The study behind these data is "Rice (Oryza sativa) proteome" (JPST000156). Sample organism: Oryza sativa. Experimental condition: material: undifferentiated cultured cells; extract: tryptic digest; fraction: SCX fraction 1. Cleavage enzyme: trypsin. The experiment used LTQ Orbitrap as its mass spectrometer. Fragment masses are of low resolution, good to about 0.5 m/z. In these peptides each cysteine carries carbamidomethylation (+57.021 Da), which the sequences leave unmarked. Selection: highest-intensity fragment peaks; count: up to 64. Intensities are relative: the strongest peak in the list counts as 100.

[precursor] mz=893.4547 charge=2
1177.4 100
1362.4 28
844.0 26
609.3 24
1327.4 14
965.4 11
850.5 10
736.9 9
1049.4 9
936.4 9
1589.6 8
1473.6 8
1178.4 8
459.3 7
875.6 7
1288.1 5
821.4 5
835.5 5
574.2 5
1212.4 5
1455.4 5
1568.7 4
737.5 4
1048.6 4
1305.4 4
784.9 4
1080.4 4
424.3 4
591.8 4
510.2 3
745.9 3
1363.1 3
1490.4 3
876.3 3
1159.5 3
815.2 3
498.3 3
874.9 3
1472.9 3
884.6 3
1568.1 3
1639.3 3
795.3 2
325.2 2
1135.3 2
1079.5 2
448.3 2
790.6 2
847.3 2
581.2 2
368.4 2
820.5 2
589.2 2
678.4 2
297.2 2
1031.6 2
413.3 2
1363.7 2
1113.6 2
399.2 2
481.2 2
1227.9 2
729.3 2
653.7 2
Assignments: 424.3 b4, 459.3 y4, 481.2 b5, 574.2 y5, 581.2 a6, 609.3 b6, 736.9 y13-H2O^2, 745.9 y13^2, 795.3 y14^2, 821.4 b8, 844.0 y15^2, 850.5 y7, 936.4 b9, 965.4 y8, 1049.4 b10, 1080.4 y9, 1159.5 y10-H2O, 1177.4 y10, 1178.4 y10 iso1, 1212.4 b11, 1305.4 y11, 1327.4 b12, 1362.4 y12, 1455.4 b13, 1473.6 y13-NH3, 1490.4 y13, 1568.7 b14, 1589.6 y14
Peptide call: VPVQGQPDDIYDQIAK 0.99
Modified residues: none
Formula: C79H124N20O27
Calculated mass: 1784.8945 Da
Matched intensity: 77%
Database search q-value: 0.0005
Taxon: Oryza sativa
Observed mass: 1784.895 Da